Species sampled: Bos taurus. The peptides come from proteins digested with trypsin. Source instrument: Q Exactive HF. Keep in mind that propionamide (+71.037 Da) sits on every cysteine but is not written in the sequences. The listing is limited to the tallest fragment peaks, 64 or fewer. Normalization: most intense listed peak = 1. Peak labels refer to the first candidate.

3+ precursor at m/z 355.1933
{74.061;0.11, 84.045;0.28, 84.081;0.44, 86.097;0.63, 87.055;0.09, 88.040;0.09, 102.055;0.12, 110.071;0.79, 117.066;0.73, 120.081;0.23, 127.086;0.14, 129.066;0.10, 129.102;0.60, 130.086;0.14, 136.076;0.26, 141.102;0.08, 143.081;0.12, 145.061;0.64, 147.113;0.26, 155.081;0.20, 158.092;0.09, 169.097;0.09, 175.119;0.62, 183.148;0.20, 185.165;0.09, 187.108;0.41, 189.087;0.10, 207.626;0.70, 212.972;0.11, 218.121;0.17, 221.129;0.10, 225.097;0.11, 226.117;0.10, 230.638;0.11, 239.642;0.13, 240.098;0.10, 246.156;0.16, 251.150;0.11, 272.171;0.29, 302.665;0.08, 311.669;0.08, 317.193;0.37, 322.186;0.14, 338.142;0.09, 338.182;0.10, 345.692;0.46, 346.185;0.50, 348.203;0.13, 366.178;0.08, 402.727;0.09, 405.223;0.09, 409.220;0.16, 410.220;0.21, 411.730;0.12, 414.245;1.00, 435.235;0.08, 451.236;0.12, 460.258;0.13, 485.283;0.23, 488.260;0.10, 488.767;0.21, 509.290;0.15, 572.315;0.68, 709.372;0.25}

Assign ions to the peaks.
175.12  y1 +R
246.16  y2 +A
317.19  y3 +A
414.25  y4 +P
207.63  y4 2+
485.28  y5 +A
572.32  y6 +S
709.37  y7 +H
411.73  y8 2+ +L
460.26  y9 2+ +P
488.77  y10 2+ +G
145.06  b2 +SG
158.09  y1-NH3
346.19  y7-H2O 2+
402.73  y8-H2O 2+
117.07  a2
127.09  internal GP-CO
141.10  internal AP-CO
143.08  internal AA
155.08  internal GP
169.10  internal AP
225.10  internal HS
251.15  internal LH
338.18  internal LHS
348.20  internal PLH
405.22  internal GPLH
409.22  internal LHSA
435.24  internal PLHS
86.10  immonium L/I
110.07  immonium H

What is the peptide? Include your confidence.
#1 SGPLHSAPAAR, 99%

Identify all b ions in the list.
b2.

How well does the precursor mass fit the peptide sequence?
The computed m/z is 355.1930; the error is therefore +1.0 ppm.

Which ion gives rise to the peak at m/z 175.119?
The annotation at m/z 175.119 is y1, which stands for the last residue (R), charge 1+.

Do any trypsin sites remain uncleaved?
None were missed.